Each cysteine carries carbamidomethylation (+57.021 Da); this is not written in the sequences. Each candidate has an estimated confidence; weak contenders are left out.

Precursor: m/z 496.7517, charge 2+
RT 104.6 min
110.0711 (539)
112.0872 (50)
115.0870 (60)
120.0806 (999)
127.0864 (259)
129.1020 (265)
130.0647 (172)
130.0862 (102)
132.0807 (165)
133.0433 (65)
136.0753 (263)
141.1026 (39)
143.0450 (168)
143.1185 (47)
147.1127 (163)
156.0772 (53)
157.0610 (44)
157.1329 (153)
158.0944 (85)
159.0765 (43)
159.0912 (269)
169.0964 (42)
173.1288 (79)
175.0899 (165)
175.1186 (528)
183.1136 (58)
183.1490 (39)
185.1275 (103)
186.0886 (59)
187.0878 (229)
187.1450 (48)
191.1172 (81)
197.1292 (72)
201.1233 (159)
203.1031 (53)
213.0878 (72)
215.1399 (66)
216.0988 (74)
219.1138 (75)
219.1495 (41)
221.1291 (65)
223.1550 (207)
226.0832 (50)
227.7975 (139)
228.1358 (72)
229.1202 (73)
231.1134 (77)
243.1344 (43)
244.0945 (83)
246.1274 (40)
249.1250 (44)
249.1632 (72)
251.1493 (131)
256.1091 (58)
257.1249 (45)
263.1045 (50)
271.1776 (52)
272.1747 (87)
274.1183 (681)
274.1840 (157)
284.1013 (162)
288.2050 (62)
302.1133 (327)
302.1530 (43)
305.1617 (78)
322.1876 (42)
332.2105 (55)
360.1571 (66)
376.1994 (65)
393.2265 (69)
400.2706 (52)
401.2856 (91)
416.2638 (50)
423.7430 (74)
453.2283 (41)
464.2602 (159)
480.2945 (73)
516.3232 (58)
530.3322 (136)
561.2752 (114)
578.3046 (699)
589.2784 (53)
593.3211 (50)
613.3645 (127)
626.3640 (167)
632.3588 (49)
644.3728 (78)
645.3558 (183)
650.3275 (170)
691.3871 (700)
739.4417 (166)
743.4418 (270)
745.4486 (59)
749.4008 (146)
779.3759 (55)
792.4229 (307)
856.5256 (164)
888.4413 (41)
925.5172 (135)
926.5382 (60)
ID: DWINAAFR 99%
PTMs: none
Elemental formula: C46H65N13O12
Error: +1.3 ppm
Bonds covered: 6 of 7
Source protein: Conserved oligomeric Golgi complex subunit 7 (Cog7, Q3UM29)
Protein positions: 15-22
Organism: Mus musculus
Observed mass: 991.489 Da
Residues the ladder does not order: D1-W2
Peak assignments:
120.0806 → imm(F)
691.3871 → y6+
578.3046 → y5+
274.1183 → a2+
175.1186 → y1+
302.1133 → b2+
159.0912 → imm(W)
284.1013 → b2-H2O+
464.2602 → y4+
561.2752 → y5-NH3+
158.0944 → y1-NH3+
305.1617 → y2-NH3+
393.2265 → y3+
376.1994 → y3-NH3+
112.0872 → imm(R-NH3)
257.1249 → int(NAA)
322.1876 → y2+

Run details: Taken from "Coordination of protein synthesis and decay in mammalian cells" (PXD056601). Sample origin: Mus musculus. Digested with trypsin. Run on Orbitrap Exploris 480, fragmented with HCD.